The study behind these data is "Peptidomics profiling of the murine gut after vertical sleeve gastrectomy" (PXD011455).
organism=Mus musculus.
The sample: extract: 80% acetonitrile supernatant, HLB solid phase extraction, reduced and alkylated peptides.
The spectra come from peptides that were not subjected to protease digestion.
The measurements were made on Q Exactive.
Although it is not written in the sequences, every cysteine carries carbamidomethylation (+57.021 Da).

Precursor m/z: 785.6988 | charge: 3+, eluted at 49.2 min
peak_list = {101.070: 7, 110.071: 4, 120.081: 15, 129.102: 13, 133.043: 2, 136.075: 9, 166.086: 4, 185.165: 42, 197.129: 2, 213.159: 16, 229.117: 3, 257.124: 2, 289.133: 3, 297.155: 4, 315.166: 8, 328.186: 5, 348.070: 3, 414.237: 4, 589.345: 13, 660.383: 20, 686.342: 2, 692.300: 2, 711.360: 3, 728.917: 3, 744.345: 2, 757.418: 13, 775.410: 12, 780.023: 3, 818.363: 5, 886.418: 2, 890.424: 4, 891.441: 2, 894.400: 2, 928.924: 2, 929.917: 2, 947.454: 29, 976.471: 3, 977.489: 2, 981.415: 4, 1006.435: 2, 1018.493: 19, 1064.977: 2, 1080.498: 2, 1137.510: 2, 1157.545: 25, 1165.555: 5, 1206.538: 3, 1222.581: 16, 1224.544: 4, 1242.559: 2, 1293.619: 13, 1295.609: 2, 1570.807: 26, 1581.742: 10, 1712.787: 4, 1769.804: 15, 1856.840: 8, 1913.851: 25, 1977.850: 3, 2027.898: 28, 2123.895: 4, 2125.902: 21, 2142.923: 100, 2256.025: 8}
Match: VIDNGSGMCKAGFAGDDAPRAVF
How sure: 0.99
Competing matches: none found
Mods: only the fixed ones
Chemical formula: C100H155N29O33S2
Explained intensity: 72%
Backbone bonds with an ion: 19 of 22
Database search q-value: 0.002
Protein match: Actin, cytoplasmic 2 (Actg1, P63260)
Protein positions: 9-31
Assigned peaks: 120.08 -> immonium F, 133.04 -> immonium C(cam), 166.09 -> y1, 185.17 -> a2, 213.16 -> b2, 229.12 -> ID internal, 289.13 -> CK internal, 328.19 -> b3, 589.35 -> y5, 660.38 -> y6, 711.36 -> y14^2+, 775.41 -> y7, 780.02 -> p-17^3+, 890.42 -> y8, 928.92 -> y18^2+, 947.45 -> y9, 1018.49 -> y10, 1165.56 -> y11, 1222.58 -> y12, 1293.62 -> y13, 1581.74 -> y15, 1712.79 -> y16, 1769.80 -> y17, 1856.84 -> y18, 1913.85 -> y19, 2027.90 -> y20, 2125.90 -> y21-17, 2142.92 -> y21, 2256.03 -> y22